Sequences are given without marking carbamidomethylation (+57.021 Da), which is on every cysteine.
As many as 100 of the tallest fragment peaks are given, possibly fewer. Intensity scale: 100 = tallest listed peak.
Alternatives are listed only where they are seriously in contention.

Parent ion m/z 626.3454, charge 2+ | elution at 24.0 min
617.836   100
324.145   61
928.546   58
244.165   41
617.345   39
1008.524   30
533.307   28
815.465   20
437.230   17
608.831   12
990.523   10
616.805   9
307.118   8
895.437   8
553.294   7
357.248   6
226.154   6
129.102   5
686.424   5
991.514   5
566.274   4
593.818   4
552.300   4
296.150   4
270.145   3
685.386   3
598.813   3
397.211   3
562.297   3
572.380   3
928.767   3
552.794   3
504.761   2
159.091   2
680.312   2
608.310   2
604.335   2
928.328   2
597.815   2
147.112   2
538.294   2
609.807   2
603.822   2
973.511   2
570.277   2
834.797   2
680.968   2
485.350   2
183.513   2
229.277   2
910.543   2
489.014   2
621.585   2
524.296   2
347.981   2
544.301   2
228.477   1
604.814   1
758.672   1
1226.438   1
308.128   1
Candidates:
1. WHIENSKLPK, probability 99%
Modifications: none | Molecular formula: C58H90N16O15 | Calculated mass: 1250.6772 Da | Precursor error: -0.7 ppm | Explained intensity: 83% | Precursor neutral mass: 1250.676 Da | Order not shown by the fragments: none
Fragment matches: 147.112 y1 +K | 244.165 y2 +P | 357.248 y3 +L | 485.350 y4 +K | 572.380 y5 +S | 686.424 y6 +N | 815.465 y7 +E | 928.546 y8 +I | 533.307 y9^2 +H | 324.145 b2 +WH | 437.230 b3 +I | 566.274 b4 +E | 680.312 b5 +N | 895.437 b7 +SK | 1008.524 b8 +L | 504.761 b8^2 | 553.294 b9^2 +P | 129.102 y1-H2O | 226.154 y2-H2O | 910.543 y8-H2O | 524.296 y9-H2O^2 | 990.523 b8-H2O | 991.514 b8-NH3 | 296.150 a2 | 617.345 p-H2O^2 | 617.836 p-NH3^2 | 159.091 imm. W

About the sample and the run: The sample: run type: standard. Fragmentation: HCD. The peptides are synthetic standards.